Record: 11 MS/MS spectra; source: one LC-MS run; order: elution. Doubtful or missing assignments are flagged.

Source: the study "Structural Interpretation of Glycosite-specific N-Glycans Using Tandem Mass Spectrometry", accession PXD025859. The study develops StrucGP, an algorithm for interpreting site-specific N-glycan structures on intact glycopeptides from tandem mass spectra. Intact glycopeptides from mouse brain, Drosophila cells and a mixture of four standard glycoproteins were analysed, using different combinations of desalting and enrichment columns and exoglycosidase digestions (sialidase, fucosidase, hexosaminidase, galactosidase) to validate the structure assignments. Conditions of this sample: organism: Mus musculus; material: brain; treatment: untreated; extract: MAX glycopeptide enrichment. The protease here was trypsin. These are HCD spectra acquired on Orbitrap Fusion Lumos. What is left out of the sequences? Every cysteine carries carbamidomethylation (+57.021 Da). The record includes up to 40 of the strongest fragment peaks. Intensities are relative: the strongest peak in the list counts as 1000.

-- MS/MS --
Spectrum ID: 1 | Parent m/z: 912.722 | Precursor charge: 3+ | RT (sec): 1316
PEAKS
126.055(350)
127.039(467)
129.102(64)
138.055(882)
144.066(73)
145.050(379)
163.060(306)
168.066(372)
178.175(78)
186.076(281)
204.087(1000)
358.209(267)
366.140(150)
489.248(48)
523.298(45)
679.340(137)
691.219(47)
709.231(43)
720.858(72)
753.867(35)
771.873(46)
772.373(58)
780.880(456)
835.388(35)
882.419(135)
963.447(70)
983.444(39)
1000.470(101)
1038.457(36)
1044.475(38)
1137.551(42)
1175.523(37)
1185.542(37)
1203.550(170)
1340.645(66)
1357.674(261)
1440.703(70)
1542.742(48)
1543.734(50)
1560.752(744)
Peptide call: KSVAHN(+1378.48)MTMPNK (0.90)
Ion assignments: 129.102 = y1-H2O; 138.055 = HexNAc fragment oxonium; 144.066 = HexNAc fragment oxonium; 168.066 = HexNAc-2H2O oxonium; 186.076 = HexNAc-H2O oxonium; 204.087 = HexNAc oxonium; 358.209 = y3; 366.140 = HexHexNAc oxonium; 489.248 = y4; 523.298 = b5; 679.340 = Y0²⁺; 780.880 = Y1²⁺; 835.388 = y7; 882.419 = Y2²⁺; 963.447 = Y3²⁺; 983.444 = b9-NH3; 1000.470 = b9; 1044.475 = Y4²⁺; 1357.674 = Y0; 1560.752 = Y1

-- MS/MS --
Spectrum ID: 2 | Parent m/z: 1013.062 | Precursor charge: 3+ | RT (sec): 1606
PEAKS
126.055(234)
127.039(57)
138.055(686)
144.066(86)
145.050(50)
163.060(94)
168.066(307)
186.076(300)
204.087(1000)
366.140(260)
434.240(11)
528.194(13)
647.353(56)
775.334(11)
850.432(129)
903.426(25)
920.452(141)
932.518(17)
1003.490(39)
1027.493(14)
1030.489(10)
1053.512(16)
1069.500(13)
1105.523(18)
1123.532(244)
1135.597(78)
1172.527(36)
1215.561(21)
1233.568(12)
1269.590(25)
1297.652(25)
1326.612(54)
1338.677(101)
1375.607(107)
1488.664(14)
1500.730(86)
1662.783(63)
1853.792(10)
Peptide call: no reliable match

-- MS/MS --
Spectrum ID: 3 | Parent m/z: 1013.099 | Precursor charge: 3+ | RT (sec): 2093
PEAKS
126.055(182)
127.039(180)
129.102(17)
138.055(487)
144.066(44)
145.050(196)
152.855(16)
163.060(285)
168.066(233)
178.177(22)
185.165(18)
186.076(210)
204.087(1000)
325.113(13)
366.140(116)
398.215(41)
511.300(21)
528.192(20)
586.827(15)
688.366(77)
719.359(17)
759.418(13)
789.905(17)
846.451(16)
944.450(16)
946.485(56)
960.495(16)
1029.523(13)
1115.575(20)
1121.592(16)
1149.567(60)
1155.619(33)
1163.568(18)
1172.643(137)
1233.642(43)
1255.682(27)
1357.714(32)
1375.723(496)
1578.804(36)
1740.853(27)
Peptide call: LVN(+1864.63)STFLHNK (0.90)
Ion assignments: 129.102 = y1-H2O; 138.055 = HexNAc fragment oxonium; 144.066 = HexNAc fragment oxonium; 168.066 = HexNAc-2H2O oxonium; 185.165 = a2; 186.076 = HexNAc-H2O oxonium; 204.087 = HexNAc oxonium; 366.140 = HexHexNAc oxonium; 398.215 = y3; 511.300 = y4; 528.192 = Hex2HexNAc oxonium; 586.827 = Y0²⁺; 688.366 = Y1²⁺; 759.418 = y6; 789.905 = Y2²⁺; 846.451 = y7; 960.495 = y8; 1172.643 = Y0; 1375.723 = Y1; 1578.804 = Y2; 1740.853 = Y3

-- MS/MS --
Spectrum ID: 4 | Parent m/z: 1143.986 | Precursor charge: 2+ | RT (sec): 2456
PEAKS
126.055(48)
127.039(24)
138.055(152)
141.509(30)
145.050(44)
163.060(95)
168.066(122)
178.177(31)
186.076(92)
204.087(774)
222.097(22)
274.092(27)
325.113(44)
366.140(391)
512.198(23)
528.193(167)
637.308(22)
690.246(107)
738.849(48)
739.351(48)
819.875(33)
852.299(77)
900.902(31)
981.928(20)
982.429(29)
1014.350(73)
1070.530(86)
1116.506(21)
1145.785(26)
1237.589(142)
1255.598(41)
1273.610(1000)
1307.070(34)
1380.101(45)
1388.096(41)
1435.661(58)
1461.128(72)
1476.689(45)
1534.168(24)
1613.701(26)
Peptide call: unidentified

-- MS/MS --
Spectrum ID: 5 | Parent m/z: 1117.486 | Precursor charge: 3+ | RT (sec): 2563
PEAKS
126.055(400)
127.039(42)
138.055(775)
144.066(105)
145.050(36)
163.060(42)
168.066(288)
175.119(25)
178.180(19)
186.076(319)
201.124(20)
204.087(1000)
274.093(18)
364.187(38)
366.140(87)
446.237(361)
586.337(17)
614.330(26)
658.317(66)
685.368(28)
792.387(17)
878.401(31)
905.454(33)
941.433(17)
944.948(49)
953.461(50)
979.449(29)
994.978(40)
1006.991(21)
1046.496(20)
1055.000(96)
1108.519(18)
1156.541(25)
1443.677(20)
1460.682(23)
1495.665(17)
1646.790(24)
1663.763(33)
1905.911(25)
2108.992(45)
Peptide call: TVYLHAN(+1444.53)QTGYPDPSSR (0.90)
Ion assignments: 138.055 = HexNAc fragment oxonium; 144.066 = HexNAc fragment oxonium; 168.066 = HexNAc-2H2O oxonium; 175.119 = y1; 186.076 = HexNAc-H2O oxonium; 201.124 = b2; 204.087 = HexNAc oxonium; 364.187 = b3; 366.140 = HexHexNAc oxonium; 446.237 = y4; 586.337 = a5; 614.330 = b5; 658.317 = y6; 685.368 = b6; 878.401 = y8; 953.461 = Y0²⁺; 979.449 = y9; 1055.000 = Y1²⁺; 1156.541 = Y2²⁺; 1460.682 = b13; 1905.911 = Y0; 2108.992 = Y1

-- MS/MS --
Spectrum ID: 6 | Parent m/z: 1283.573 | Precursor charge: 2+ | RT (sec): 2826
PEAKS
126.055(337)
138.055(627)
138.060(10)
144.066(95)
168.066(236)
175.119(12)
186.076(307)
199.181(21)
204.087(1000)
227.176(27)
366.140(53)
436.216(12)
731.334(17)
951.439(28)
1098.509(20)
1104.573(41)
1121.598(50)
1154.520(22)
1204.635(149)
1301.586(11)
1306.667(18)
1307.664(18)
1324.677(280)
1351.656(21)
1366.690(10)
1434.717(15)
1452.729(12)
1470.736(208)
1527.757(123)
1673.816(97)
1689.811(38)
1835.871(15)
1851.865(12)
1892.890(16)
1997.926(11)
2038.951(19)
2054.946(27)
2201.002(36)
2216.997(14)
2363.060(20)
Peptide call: LLFPTN(+1444.53)SSSR (0.90)
Ion assignments: 138.055 = HexNAc fragment oxonium; 144.066 = HexNAc fragment oxonium; 168.066 = HexNAc-2H2O oxonium; 175.119 = y1; 186.076 = HexNAc-H2O oxonium; 199.181 = a2; 204.087 = HexNAc oxonium; 227.176 = b2; 366.140 = HexHexNAc oxonium; 436.216 = y4; 731.334 = y7-NH3; 1121.598 = Y0; 1324.677 = Y1; 1470.736 = Y1+Fuc; 1527.757 = Y2; 1673.816 = Y2+Fuc; 1689.811 = Y3; 1851.865 = Y4

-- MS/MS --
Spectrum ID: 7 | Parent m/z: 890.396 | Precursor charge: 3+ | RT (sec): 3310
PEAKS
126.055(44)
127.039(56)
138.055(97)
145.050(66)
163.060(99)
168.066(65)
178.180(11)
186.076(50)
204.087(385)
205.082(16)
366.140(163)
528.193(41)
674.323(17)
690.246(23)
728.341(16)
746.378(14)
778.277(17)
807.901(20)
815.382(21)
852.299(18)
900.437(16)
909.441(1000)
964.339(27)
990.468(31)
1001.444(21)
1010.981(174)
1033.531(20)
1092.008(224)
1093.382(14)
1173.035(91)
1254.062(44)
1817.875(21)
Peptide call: none found

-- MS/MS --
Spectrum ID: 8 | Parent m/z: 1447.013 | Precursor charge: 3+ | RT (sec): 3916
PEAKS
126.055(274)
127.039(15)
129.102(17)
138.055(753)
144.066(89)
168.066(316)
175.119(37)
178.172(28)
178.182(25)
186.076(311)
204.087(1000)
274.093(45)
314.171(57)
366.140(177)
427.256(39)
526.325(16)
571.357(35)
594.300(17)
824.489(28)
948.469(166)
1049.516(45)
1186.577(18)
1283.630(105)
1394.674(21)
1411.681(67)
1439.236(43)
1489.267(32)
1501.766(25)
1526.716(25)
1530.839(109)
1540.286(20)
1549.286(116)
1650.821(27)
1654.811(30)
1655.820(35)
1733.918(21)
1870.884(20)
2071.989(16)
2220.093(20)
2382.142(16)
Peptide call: VDVIVANLTVTDKDQPHTPAWNAAYR plus an N-glycan near 1445 Da; its composition is open (0.90)
Ion assignments: 138.055 = HexNAc fragment oxonium; 144.066 = HexNAc fragment oxonium; 168.066 = HexNAc-2H2O oxonium; 175.119 = y1; 186.076 = HexNAc-H2O oxonium; 204.087 = HexNAc oxonium; 314.171 = b3; 366.140 = HexHexNAc oxonium; 427.256 = b4; 526.325 = b5; 594.300 = y5; 824.489 = b8; 948.469 = y8; 1049.516 = y9; 1186.577 = y10; 1283.630 = y11; 1394.674 = y12-NH3; 1411.681 = y12; 1526.716 = y13; 1549.286 = Y1²⁺; 1650.821 = Y2²⁺; 1654.811 = y14; 1655.820 = y14 iso1; 1870.884 = y16

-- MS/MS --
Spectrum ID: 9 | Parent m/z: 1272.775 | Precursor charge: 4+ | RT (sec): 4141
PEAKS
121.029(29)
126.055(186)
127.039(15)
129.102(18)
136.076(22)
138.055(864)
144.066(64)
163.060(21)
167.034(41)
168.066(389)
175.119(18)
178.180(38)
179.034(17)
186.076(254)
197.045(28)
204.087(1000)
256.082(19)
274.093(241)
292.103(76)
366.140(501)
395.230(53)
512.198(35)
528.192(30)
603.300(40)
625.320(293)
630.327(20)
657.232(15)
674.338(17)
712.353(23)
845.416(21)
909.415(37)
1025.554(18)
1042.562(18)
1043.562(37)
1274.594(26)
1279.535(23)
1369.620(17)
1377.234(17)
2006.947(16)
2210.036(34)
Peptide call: unknown

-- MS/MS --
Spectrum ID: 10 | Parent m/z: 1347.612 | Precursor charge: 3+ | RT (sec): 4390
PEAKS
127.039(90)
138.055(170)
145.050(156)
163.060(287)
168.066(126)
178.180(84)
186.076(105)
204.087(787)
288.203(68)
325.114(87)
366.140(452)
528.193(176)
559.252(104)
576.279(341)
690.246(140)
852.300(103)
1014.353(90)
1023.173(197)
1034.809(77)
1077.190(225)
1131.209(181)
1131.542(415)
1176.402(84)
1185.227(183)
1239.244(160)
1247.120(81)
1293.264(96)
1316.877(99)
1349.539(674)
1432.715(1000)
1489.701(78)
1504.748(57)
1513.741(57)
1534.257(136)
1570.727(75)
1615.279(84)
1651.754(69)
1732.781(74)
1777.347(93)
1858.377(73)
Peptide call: no reliable match

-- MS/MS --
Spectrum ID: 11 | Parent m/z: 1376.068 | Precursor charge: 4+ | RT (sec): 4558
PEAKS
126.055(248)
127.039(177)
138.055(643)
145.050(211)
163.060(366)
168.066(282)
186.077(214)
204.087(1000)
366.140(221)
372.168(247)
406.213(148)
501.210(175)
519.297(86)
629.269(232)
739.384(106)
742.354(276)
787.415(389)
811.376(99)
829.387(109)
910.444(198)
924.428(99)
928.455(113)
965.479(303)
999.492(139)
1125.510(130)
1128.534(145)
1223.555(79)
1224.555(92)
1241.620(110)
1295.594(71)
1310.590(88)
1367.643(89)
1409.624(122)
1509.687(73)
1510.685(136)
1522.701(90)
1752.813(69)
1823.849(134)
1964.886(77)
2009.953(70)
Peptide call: not identified